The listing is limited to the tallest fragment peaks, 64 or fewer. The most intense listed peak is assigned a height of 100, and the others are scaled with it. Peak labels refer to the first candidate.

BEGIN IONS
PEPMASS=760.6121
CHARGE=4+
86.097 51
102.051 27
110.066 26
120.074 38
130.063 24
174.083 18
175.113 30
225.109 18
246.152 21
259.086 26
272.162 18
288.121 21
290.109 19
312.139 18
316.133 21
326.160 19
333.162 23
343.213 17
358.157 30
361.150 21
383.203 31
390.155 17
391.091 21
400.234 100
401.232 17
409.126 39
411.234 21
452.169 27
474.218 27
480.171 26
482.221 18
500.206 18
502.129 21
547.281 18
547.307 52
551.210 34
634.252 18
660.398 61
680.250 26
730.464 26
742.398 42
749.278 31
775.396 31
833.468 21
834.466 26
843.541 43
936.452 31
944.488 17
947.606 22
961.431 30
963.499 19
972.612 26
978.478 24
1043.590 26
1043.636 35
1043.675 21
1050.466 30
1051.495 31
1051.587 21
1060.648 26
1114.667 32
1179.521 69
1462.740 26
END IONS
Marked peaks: 400.234 -> y4, 1179.521 -> y10, 547.307 -> y5, 86.097 -> L/I immonium, 775.396 -> y7, 383.203 -> y4-17, 749.278 -> b7, 961.431 -> b9, 1050.466 -> y9, 474.218 -> b5, 246.152 -> y2, 288.121 -> SAE internal, 391.091 -> DC(cam)D internal, 634.252 -> b6, 343.213 -> y3
Top candidate: ASSDLC(cam)DLVSNQSAEGLLEDC(cam)DLFGPAR - probable
Chemical formula: C125H199N35O49S2
Theoretical neutral mass: 3038.3597 Da
Error: +19.6 ppm
Source protein: Zinc finger MYM-type protein 3 (ZMYM3, Q14202)
Location: 948-975
Precursor neutral mass: 3038.419 Da
Residues whose order the peaks leave open: A1-L5, L8-V9, S10-L18, D20-C21, D22-L23, A27-R28

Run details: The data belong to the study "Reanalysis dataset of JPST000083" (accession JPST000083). The analysed material came from Homo sapiens. The sample: strain: 414C2 induced pluripotent stem cell line; material: cells. Peptides were produced with trypsin as the protease. Data were collected on TripleTOF 5600.